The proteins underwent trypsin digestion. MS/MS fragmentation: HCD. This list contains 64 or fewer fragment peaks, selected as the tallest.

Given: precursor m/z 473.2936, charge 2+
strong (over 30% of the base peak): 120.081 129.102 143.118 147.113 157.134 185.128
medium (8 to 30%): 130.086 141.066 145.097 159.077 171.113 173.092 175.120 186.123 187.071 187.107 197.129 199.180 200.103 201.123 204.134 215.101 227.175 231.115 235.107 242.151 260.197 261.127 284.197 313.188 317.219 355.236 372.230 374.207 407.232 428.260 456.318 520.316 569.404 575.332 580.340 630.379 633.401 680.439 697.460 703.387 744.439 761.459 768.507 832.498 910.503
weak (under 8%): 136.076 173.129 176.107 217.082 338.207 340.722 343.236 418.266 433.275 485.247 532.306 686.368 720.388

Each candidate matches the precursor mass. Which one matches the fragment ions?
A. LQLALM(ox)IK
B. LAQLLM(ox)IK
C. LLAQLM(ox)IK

Which one? B, LAQLLM(ox)IK. b and y ion matches: 7 for A, 9 for B and 6 for C.

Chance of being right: 99%
Assignments:
157.134	a2
185.128	b2
129.102	y1-H2O
147.113	y1
633.401	y5
520.316	y4
407.232	y3
832.498	y7
130.086	y1-NH3
260.197	y2
313.188	b3
744.439	y6-NH3
761.459	y6
697.460	y6-CH4SO
569.404	y5-CH4SO
456.318	y4-CH4SO
355.236	int(QLL)
343.236	y3-CH4SO